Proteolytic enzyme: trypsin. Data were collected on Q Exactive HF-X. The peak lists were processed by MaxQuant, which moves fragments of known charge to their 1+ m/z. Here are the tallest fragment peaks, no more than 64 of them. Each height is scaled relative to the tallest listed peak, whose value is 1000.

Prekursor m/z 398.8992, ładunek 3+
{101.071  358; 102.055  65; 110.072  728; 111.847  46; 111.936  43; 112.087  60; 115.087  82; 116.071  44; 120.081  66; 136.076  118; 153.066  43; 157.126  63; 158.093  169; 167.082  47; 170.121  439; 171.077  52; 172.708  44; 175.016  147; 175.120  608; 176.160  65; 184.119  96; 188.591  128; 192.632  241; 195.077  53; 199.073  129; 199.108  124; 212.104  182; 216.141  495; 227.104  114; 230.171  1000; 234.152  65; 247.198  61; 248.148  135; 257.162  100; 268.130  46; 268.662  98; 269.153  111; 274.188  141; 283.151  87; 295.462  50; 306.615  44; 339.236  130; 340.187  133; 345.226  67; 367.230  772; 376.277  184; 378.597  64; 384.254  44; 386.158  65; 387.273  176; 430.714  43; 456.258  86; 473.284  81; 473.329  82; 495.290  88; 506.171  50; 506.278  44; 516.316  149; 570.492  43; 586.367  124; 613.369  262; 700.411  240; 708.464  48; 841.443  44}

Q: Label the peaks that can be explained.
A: imm. Q 101.071 | imm. E 102.055 | imm. H 110.072 | imm. R-NH3 112.087 | y(1)-NH3 158.093 | y(1) 175.120 | b(1)++ 184.119 | PE-CO internal 199.108 | PE internal 227.104 | cleaved tag 230.171 | b(2)++ 248.148 | y(2)-NH3 257.162 | y(2) 274.188 | b(3)-NH3++ 283.151 | a(1) 339.236 | b(4)++ 340.187 | b(1) 367.230 | y(3) 387.273 | b(2) 495.290 | y(4) 516.316 | y(5) 613.369

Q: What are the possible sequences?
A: [+229.1629]-HQSPEIVR
Chance of being right: 0.99
Other candidates: none

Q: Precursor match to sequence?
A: Calc. m/z 398.8979, error +3.2 ppm.